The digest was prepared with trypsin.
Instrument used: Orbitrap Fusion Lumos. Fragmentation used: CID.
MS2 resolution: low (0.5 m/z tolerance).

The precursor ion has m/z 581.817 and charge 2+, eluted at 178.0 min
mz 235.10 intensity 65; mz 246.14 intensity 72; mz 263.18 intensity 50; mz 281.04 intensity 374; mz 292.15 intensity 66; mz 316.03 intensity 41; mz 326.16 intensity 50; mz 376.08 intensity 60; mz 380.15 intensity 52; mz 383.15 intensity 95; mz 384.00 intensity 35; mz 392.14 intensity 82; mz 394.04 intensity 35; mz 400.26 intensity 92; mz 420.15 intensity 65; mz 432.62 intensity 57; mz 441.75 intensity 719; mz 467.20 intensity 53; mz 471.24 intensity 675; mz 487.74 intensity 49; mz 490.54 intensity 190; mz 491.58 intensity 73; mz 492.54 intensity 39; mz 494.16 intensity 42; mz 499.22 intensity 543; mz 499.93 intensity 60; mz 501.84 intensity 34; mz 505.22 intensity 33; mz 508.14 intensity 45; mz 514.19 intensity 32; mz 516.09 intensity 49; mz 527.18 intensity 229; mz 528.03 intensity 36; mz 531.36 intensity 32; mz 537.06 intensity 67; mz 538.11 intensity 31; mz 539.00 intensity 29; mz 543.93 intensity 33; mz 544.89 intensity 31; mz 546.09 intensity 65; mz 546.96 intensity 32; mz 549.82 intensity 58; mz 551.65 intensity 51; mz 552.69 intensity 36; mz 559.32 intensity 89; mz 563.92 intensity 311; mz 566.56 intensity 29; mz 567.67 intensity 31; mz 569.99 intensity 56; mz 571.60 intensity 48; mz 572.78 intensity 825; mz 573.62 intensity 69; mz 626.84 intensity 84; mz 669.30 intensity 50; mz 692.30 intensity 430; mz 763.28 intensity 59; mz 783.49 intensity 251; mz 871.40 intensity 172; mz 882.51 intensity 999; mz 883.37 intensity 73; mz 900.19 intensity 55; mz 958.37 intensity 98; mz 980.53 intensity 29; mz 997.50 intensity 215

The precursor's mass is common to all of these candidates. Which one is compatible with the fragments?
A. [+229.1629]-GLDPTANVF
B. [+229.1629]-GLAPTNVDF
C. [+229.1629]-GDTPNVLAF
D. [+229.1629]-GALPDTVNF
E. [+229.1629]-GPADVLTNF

(B)
b and y ions that find a matching peak: 4 for A, 11 for B, 1 for C, 4 for D and 6 for E.

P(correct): 0.99
Fragment ions:
y(2)-H2O 263.18
y(2) 281.04
y(3) 380.15
b(2) 400.26
b(3) 471.24
y(4) 494.16
parent-H2O++ 572.78
b(5) 669.30
y(6) 692.30
y(7) 763.28
b(6) 783.49
b(7) 882.51
b(7) isotope 883.37
b(8)-NH3 980.53
b(8) 997.50